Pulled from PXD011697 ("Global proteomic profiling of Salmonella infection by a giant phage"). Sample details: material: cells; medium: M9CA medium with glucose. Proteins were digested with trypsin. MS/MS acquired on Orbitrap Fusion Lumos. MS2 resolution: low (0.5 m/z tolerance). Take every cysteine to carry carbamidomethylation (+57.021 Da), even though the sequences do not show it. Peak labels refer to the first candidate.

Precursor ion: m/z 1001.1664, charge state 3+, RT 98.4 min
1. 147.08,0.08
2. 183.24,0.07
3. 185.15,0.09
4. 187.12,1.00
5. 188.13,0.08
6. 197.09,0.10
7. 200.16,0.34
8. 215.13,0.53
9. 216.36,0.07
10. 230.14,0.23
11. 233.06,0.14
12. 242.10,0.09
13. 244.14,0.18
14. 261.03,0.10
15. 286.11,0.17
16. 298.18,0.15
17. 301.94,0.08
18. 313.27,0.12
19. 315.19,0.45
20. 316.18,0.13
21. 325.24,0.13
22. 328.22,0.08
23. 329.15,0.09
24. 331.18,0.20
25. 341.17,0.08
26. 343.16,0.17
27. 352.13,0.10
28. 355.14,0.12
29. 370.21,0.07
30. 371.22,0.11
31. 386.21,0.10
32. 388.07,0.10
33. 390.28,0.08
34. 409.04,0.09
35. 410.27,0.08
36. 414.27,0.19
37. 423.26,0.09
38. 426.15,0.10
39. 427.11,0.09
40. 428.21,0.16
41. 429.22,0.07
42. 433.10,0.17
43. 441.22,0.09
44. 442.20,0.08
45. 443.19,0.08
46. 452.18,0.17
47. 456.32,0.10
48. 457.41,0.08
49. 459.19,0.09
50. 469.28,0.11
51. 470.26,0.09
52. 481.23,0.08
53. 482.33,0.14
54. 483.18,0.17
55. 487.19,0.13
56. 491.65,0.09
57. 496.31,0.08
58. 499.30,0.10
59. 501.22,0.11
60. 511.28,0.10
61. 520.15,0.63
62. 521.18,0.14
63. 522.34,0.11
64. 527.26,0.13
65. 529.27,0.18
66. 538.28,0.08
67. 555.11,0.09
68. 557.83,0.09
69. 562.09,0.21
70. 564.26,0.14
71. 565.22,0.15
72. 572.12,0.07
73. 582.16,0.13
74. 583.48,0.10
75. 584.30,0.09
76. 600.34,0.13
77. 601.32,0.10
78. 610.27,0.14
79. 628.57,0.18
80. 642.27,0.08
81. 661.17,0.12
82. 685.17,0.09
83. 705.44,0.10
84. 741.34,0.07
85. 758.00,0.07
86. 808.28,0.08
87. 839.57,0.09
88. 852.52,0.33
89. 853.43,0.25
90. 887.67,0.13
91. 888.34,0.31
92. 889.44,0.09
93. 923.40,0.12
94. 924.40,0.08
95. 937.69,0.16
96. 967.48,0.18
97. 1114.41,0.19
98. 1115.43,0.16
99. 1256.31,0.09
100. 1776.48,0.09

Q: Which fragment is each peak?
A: y1 147.08, y3 423.26, y4 520.15, y6 705.44, y7 852.52, y8 967.48, y9 1114.41, y9++ 557.83, y13++ 758.00, y14++ 839.57, y15++ 888.34, y16++ 937.69, b2 215.13, b3 286.11, b4 414.27, b5 529.27, b7 741.34, b2-H2O 197.09, b5-H2O 511.28, b6-H2O 610.27, a2 187.12, a4 386.21, a6 600.34, y4 13C 521.18, y9 13C 1115.43

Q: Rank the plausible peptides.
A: TLAQDVLGTTQVPYGDEVFDFGKPFEK [99%]

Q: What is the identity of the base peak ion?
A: The peak at m/z 187.12 is assigned to a2, which represents the first 2 residues (TL), charge 1+, minus CO.

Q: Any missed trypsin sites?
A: No.

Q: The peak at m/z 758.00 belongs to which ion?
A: The peak at m/z 758.00 belongs to y13++, i.e. the last 13 residues (GDEVFDFGKPFEK), charge 2+.

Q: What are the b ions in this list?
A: b2, b3, b4, b5 and b7.